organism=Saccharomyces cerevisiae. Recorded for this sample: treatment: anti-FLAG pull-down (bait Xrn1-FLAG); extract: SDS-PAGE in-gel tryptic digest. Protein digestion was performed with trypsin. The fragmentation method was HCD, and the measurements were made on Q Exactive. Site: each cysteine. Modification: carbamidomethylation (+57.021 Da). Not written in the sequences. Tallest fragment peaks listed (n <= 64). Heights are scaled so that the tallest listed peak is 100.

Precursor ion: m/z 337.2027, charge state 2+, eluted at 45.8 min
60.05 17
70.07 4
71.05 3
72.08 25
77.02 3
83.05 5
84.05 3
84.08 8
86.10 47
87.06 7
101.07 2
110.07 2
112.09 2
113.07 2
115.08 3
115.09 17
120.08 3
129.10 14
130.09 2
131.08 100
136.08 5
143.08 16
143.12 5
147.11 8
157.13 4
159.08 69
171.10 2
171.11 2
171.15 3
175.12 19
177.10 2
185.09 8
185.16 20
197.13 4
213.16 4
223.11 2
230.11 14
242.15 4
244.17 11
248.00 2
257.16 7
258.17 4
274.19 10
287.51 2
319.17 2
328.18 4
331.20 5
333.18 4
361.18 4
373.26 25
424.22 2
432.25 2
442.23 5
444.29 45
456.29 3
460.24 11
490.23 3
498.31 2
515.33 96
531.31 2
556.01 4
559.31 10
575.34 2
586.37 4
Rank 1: SAAAVVR
Match confidence: very high
Formula: C28H52N10O9
Explained intensity: 66%
Bond coverage: 6 of 6
Peaks accounted for: 175.12 y1 | 274.19 y2 | 373.26 y3 | 444.29 y4 | 515.33 y5 | 258.17 y5^2+ | 586.37 y6 | 159.08 b2 | 230.11 b3 | 257.16 y2-NH3 | 498.31 y5-NH3 | 60.05 a1 | 131.08 a2 | 115.09 internal AA-CO | 143.08 internal AA | 143.12 internal AV-CO | 171.11 internal AV | 242.15 internal AAV | 72.08 Imm-V | 112.09 Imm-R-NH3